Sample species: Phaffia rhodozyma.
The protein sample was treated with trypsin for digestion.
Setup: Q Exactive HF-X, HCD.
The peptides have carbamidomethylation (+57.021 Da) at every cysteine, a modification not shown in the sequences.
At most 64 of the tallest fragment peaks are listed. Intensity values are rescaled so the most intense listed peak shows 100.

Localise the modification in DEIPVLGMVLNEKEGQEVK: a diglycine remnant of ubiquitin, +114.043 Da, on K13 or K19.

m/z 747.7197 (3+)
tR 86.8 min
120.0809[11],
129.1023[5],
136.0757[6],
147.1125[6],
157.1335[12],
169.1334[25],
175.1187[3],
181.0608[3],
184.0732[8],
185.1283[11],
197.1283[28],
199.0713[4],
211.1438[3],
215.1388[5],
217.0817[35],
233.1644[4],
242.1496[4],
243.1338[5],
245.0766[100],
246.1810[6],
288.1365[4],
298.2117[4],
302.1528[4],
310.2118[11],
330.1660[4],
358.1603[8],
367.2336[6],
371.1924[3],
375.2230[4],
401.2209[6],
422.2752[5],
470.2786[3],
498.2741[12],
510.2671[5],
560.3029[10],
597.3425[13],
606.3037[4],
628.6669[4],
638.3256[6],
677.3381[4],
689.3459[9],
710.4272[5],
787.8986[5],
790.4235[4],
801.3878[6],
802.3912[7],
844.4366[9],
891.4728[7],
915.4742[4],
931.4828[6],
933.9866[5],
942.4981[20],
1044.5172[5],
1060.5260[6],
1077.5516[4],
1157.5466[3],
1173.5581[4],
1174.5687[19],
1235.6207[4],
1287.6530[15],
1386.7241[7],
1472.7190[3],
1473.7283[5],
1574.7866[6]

Answer: K13 (DEIPVLGMVLNEK[+114.0429]EGQEVK). y2+ at 246.1810, y5+ at 560.3029 and y6+ at 689.3459: consistent with K13, not with K19.

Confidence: secure, 99%
Peak identities: y1+ 147.1125, y2+ 246.1810, y3+ 375.2230, y5+ 560.3029, y6+ 689.3459, y7+ 931.4828, y8+ 1060.5260, y9+ 1174.5687, y10+ 1287.6530, y11+ 1386.7241, y13+ 1574.7866, y13++ 787.8986, y14++ 844.4366, y16++ 942.4981, y16+++ 628.6669, b2+ 245.0766, b3+ 358.1603, y1-H2O+ 129.1023, y9-NH3+ 1157.5466, y16-NH3++ 933.9866, a2+ 217.0817, a3+ 330.1660, internal PV-CO 169.1334, internal PV 197.1283, internal IP 211.1438, internal EI-CO 215.1388, internal EI 243.1338, internal GMV 288.1365, internal LGM 302.1528, internal IPV 310.2118, internal PVLG 367.2336, internal VLGM 401.2209, internal PVLGM 498.2741, internal PVLGMV 597.3425